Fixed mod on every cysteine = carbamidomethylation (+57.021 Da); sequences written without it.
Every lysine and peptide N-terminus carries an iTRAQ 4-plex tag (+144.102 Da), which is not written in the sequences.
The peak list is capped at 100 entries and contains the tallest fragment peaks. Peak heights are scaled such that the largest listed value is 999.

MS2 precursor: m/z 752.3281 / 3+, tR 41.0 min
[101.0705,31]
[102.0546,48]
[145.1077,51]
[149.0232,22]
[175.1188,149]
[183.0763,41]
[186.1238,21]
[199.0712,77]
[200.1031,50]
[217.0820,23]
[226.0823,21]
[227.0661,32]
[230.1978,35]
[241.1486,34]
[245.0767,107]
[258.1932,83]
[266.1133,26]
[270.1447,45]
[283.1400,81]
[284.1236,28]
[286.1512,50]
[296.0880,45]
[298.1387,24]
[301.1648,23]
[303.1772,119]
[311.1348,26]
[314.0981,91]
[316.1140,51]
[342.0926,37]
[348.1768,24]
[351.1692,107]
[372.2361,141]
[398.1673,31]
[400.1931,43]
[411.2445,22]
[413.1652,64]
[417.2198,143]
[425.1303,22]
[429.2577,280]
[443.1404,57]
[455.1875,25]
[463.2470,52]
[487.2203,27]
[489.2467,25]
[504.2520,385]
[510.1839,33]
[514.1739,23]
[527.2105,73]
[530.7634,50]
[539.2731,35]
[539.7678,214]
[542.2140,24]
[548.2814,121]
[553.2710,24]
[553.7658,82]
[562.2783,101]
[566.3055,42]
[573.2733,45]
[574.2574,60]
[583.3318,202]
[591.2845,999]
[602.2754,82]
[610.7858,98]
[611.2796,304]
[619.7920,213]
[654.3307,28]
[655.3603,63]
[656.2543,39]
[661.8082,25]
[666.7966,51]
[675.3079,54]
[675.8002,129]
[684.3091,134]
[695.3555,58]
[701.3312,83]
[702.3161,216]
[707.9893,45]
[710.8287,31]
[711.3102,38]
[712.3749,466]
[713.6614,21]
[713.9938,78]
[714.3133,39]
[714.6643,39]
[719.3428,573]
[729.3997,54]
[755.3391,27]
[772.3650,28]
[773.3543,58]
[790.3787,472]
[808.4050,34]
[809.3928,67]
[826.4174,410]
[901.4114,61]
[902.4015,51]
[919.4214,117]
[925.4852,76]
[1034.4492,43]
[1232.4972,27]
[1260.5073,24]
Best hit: LNGPGENVS(+79.97)EDEAQSSNQR, confident
Modified residues: phosphorylation on S9
Formula: C83[13C]3H140N28[15N]O40P
Calculated monoisotopic mass: 2253.9621 Da
Explained intensity: 65%
Bonds covered: 16 of 18
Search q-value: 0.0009
Protein: La-related protein 1B (LARP1B, Q659C4)
Residues: 52-70
Precursor neutral mass: 2253.962 Da
Residues whose order the peaks leave open: P4-G5, S9-E10
Fragment annotation: 101.07 = immonium Q; 102.05 = immonium E; 145.11 = intact tag; 175.12 = y1; 200.10 = internal AQ; 217.08 = internal ED-CO; 227.07 = internal ED-H2O; 230.20 = a1; 245.08 = internal ED; 258.19 = b1; 266.11 = internal PGE-H2O; 284.12 = internal PGE; 286.15 = y2-NH3; 303.18 = y2; 316.11 = internal DEA; 351.17 = y6-H2O(2+); 372.24 = b2; 398.17 = internal PGEN; 400.19 = y3-NH3; 411.24 = b3-H2O; 417.22 = y3; 429.26 = b3; 487.22 = y4-NH3; 504.25 = y4; 566.31 = b5-NH3; 573.27 = y5-H2O; 574.26 = y5-NH3; 583.33 = b5; 591.28 = y5; 701.33 = y6-H2O; 702.32 = y6-NH3; 712.37 = b6; 719.34 = y6; 772.37 = y7-H2O; 773.35 = y7-NH3; 790.38 = y7; 808.41 = b7-H2O; 809.39 = b7-NH3; 826.42 = b7; 901.41 = y8-H2O; 902.40 = y8-NH3; 919.42 = y8; 925.49 = b8; 1034.45 = y9

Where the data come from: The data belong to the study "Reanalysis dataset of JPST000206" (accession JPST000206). The sample was prepared from Homo sapiens. The sample: strain: HCT116; material: cells; extract: IMAC phosphopeptide enrichment; itraq mix: metastatic clone (116, 117) and non-metastatic parent clone (114, 115). Proteins were subjected to digestion with trypsin. Acquisition was done on LTQ Orbitrap Velos.